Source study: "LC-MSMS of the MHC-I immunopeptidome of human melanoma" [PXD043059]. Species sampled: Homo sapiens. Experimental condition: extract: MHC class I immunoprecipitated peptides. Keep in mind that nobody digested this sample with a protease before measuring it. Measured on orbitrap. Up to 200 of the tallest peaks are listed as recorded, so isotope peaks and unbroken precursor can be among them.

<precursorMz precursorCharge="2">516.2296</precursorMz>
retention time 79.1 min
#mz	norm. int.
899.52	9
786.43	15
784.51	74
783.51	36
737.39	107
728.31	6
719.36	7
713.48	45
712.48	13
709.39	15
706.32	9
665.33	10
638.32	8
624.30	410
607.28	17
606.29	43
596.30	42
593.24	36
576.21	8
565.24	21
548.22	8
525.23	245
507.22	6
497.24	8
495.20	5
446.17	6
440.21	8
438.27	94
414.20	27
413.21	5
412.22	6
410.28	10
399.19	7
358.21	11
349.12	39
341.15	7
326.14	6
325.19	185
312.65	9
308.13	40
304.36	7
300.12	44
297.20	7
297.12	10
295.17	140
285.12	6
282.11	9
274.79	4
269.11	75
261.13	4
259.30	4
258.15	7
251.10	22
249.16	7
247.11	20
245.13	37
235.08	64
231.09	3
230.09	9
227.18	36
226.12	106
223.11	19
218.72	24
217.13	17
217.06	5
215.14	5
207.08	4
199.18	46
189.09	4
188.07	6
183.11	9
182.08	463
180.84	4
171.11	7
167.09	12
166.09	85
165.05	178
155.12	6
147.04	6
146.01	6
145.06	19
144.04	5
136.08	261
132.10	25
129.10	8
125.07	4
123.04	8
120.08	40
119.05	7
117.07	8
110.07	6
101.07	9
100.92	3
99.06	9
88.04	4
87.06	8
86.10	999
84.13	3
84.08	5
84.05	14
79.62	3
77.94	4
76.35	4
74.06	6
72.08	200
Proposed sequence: M[+15.9949]SNPFLGSY
Match confidence: 99%
Also possible: -
PTMs: oxidation on M1
Formula: C46H66N10O15S
Mass error: +1.6 ppm
Share of listed intensity explained: 46%
Cleavages seen: 7 of 8
Organism: Homo sapiens
Residues whose order the peaks leave open: M1-S2
Annotation: 182.08 = y1, 269.11 = y2, 235.08 = b2, 349.12 = b3, 446.17 = b4, 593.24 = b5, 706.32 = b6, 251.10 = y2-H2O, 308.13 = y3-H2O, 665.33 = y6-H2O, 217.06 = b2-H2O, 285.12 = b3-CH4SO, 576.21 = b5-NH3, 207.08 = a2, 565.24 = a5, 507.22 = precursor-H2O 2+, 117.07 = int GS-CO, 145.06 = int GS, 171.11 = int LG, 217.13 = int PF-CO, 245.13 = int PF, 258.15 = int LGS, 358.21 = int PFL, 86.10 = immonium L/I, 87.06 = immonium N, 120.08 = immonium F, 136.08 = immonium Y